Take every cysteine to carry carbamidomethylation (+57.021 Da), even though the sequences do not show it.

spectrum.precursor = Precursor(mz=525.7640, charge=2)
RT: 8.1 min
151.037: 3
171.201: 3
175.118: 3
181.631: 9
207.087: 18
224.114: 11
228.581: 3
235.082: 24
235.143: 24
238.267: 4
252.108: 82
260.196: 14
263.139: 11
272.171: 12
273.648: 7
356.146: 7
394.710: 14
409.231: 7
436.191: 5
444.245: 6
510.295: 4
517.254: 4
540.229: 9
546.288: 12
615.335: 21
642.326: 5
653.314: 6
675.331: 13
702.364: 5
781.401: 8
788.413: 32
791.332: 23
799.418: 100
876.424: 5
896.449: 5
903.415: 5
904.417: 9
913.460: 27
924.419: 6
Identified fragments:
* 224.114 = a2
* 235.082 = b2-NH3
* 252.108 = b2
* 260.196 = y2
* 356.146 = internal PEE
* 436.191 = b4
* 517.254 = precursor-NH3++
* 540.229 = internal PSPEE
* 615.335 = y5
* 653.314 = internal PSPEEI
* 702.364 = y6
* 781.401 = y7-H2O
* 791.332 = b7
* 799.418 = y7
* 876.424 = a8
* 904.417 = b8
* 913.460 = y8
Peptide call: HNPSPEEIK
Conf.: 99%
Error: -0.7 ppm | Bonds covered: 6 of 8 | Protein match: Casein kinase I homolog HRR25 (HRR25, P29295) | Position in protein: 357-365 | Observed mass: 1049.513 Da

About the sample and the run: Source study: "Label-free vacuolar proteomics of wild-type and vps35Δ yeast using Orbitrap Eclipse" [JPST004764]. The sample was taken from Saccharomyces cerevisiae. The sample: strain: BY4741; material: isolated vacuoles; genotype: wild type; time: stationary phase. Proteolysis: trypsin. Acquisition: HCD on Orbitrap Eclipse.